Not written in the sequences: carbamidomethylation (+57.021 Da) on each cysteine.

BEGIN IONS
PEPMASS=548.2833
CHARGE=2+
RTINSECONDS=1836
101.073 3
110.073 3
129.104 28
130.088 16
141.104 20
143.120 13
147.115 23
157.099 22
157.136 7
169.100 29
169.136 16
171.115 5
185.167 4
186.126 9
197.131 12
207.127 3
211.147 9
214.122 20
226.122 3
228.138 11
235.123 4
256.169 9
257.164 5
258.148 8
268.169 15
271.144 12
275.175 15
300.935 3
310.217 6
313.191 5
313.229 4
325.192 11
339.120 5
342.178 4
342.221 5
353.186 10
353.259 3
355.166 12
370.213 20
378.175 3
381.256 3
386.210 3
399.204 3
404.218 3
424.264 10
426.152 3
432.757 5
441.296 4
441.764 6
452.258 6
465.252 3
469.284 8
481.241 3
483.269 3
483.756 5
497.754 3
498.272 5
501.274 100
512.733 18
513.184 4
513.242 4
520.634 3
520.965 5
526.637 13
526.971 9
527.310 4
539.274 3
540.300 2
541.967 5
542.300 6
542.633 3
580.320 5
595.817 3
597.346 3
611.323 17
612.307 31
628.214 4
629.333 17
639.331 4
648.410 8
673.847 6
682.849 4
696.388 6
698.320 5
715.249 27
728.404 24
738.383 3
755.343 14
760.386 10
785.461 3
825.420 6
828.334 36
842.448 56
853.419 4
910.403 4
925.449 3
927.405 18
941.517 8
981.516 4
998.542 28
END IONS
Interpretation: GLGIGPSDHDK [strong]
Mods: none; Formula: C46H74N14O17; Monoisotopic mass: 1094.5356 Da; Error: +15.0 ppm; Bond coverage: 6 of 10; Source protein: ABC transporter ATP-binding protein (ykpA, A0A1D2KY73); Residues: 142-152; Organism: Brochothrix thermosphacta; Residues the ladder does not order: G1-L2, P6-D8, H9-D10
Peak labels:
imm. H: 110.073
y1-H2O+: 129.104
y1-NH3+: 130.088
a2+: 143.120
y1+: 147.115
b2+: 171.115
b3+: 228.138
y7++: 378.175
y3+: 399.204
parent-H2O++: 539.274
y6+: 698.320
y7+: 755.343
y9+: 925.449

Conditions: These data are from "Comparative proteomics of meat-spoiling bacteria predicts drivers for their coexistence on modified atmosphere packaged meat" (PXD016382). Digested with trypsin. Precursors were fragmented using HCD; instrument: Q Exactive HF-X.